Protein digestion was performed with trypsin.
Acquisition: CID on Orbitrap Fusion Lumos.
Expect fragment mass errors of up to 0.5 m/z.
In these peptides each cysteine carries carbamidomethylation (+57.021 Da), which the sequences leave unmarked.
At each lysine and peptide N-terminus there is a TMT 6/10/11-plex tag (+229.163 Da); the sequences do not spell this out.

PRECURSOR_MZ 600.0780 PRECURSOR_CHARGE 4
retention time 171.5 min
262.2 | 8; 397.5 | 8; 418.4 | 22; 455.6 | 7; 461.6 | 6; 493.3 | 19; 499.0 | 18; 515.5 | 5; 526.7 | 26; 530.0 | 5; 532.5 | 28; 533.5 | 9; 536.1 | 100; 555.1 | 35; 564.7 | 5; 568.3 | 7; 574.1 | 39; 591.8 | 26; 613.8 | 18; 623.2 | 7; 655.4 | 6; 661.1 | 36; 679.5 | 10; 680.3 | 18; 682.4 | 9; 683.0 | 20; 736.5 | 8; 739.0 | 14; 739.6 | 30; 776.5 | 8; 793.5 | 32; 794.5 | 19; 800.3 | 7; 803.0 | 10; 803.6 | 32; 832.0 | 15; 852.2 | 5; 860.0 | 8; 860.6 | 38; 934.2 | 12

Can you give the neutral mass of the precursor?
Using (m/z − 1.00728) × 4, the mass is 2396.283 Da.

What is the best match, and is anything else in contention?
{"YLLDHLHLELQGGFNGVSR": "near certain"}

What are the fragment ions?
[(262.2, "y(2)"), (397.5, "y(8)(2+)"), (418.4, "y(4)"), (455.6, "b(9)(3+)"), (461.6, "y(9)(2+)"), (515.5, "y(5)-17"), (532.5, "y(5)"), (533.5, "y(5) 13C"), (536.1, "b(11)(3+)"), (555.1, "b(12)(3+)"), (574.1, "b(13)(3+)"), (661.1, "b(15)(3+)"), (679.5, "y(6)"), (682.4, "b(9)(2+)"), (736.5, "y(7)"), (739.0, "b(10)(2+)"), (776.5, "y(8)-17"), (793.5, "y(8)"), (794.5, "y(8) 13C"), (803.0, "b(11)(2+)"), (860.0, "b(13)(2+)")]

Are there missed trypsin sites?
It has none.